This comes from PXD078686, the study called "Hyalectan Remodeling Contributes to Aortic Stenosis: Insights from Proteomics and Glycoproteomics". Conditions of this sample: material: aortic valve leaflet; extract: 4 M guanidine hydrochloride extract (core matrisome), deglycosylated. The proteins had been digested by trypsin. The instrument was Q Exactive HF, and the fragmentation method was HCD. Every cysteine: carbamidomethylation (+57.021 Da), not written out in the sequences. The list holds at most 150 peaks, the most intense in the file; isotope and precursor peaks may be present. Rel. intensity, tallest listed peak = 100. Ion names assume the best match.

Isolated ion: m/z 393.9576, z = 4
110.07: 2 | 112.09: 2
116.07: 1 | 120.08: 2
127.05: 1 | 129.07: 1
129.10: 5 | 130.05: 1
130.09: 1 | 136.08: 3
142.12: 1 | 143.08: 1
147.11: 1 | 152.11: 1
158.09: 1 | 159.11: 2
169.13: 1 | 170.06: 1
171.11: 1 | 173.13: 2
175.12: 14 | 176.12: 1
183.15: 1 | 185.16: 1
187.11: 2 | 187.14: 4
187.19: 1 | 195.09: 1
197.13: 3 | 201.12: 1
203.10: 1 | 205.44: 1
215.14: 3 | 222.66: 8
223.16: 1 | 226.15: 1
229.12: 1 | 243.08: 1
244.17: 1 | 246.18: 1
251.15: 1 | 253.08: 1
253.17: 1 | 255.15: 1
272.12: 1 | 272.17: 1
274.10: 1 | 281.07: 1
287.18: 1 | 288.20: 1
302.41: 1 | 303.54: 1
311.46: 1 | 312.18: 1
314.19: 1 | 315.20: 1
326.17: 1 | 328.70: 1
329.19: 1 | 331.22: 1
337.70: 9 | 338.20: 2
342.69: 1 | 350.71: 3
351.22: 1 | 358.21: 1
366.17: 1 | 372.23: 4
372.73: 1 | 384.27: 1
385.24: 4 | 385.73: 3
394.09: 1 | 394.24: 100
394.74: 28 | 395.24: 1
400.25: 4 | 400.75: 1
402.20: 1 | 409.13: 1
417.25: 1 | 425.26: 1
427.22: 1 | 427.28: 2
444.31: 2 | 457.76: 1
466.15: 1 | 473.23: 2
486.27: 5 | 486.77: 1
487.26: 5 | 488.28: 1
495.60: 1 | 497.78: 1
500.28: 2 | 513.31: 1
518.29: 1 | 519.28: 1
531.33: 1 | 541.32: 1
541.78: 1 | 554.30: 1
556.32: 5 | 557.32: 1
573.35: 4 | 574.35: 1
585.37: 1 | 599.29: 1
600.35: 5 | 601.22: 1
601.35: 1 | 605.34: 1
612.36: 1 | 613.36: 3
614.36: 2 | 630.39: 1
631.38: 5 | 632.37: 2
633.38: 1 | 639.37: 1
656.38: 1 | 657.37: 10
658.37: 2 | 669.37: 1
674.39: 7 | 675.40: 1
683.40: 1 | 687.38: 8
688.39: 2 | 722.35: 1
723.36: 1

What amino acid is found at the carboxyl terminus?
R (arginine).

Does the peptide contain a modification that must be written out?
No, nothing to report.

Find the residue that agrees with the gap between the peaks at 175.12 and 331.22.
gap=156.10; residue=arginine (R); residue mass=156.10

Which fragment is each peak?
112.09 [immonium R-NH3], 158.09 [y1-NH3], 175.12 [y1], 176.12 [y1 isotope], 314.19 [y2-NH3], 315.20 [y5++], 331.22 [y2], 350.71 [y6++], 351.22 [y6++ isotope], 400.25 [y7++], 400.75 [y7++ isotope], 402.20 [b4], 457.76 [y8++], 473.23 [b5], 486.27 [y9++], 486.77 [y9++ isotope], 541.32 [y4-NH3], 612.36 [y5-NH3], 683.40 [y6-NH3]

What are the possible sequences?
{"KASDAEGDVAALNRR": 0.98}